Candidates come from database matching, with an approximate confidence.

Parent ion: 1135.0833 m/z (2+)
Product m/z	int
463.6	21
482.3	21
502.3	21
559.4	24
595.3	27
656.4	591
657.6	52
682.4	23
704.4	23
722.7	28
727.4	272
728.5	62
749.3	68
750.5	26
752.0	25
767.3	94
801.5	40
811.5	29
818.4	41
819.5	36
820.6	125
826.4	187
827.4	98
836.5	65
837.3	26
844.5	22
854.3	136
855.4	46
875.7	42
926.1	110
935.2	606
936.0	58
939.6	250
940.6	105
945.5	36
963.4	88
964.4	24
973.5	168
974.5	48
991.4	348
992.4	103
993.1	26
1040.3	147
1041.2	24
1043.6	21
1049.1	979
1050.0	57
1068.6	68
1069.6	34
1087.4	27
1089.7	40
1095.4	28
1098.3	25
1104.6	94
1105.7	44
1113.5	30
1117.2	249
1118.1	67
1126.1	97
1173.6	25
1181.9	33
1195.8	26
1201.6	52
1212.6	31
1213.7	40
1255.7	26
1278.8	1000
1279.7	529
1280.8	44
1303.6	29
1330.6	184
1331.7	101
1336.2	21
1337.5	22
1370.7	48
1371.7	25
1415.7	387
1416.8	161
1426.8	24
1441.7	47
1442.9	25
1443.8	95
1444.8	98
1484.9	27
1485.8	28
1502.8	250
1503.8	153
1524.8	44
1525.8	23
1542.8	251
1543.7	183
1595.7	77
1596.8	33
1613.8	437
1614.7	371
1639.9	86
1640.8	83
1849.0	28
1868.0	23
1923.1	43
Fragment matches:
y4	502.3
y5	559.4
y6	656.4
y6 iso1	657.6
y7	727.4
y7 iso1	728.5
b7-H2O	749.3
b7-H2O iso1	750.5
y14²⁺	752.0
b7	767.3
y15²⁺	820.6
y8	826.4
y8 iso1	827.4
b8-H2O	836.5
b8	854.3
b8 iso1	855.4
y17-H2O²⁺	926.1
y17²⁺	935.2
y9	939.6
y9 iso1	940.6
a9	963.4
b9-H2O	973.5
b9	991.4
b9 iso1	992.4
y19-H2O²⁺	1040.3
y19²⁺	1049.1
y10	1068.6
y10 iso1	1069.6
prec-H2O²⁺	1126.1
b11	1201.6
y12	1278.8
y12 iso1	1279.7
b12	1330.6
b12 iso1	1331.7
y13	1415.7
y13 iso1	1416.8
b13	1443.8
b13 iso1	1444.8
y14-NH3	1485.8
y14	1502.8
y14 iso1	1503.8
b14-H2O	1524.8
b14	1542.8
b14 iso1	1543.7
b15-H2O	1595.7
b15	1613.8
b15 iso1	1614.7
y15	1639.9
y15 iso1	1640.8
b18-H2O	1849.0
Putative IDs:
1) GDIDTQHSHPLEIVAPGVIDR [99%]
Calculated monoisotopic mass: 2268.1499 Da
Explained intensity: 84%
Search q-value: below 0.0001
Residues the ladder does not order: G1-D2, I3-D4, T5-Q6, P10-L11, V18-R21

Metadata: The study's record names Bathymodiolus thermophilus and Bathymodiolus azoricus. Recorded for this sample: material: gill tissue. Digestion was done with trypsin. Low-resolution MS/MS; allow 0.5 m/z on fragment masses.